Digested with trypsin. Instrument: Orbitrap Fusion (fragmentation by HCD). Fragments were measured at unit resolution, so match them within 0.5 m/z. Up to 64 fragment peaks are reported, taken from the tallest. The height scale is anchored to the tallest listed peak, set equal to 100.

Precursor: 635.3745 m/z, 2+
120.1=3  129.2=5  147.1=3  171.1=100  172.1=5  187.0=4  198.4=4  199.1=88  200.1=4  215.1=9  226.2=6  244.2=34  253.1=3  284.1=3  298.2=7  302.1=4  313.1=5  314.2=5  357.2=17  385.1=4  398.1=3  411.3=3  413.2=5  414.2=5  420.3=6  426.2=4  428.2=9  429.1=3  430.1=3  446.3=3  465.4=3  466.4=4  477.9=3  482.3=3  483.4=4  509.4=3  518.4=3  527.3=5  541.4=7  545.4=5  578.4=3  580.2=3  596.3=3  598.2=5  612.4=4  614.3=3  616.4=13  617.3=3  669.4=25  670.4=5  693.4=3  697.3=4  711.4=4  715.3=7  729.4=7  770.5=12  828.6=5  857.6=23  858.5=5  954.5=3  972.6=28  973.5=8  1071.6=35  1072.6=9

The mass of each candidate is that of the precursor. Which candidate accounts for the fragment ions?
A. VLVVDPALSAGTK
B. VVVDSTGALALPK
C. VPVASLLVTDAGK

B (VVVDSTGALALPK).

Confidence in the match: 99%
Ions assigned:
129.2,y1-H2O
147.1,y1
171.1,a2
199.1,b2
226.2,y2-H2O
244.2,y2
298.2,b3
357.2,y3
411.3,y4-NH3
413.2,b4
428.2,y4
429.1,y4+i
482.3,b5-H2O
541.4,y5
612.4,y6
669.4,y7
670.4,y7+i
711.4,b8-H2O
729.4,b8
770.5,y8
857.6,y9
858.5,y9+i
954.5,y10-H2O
972.6,y10
973.5,y10+i
1071.6,y11
1072.6,y11+i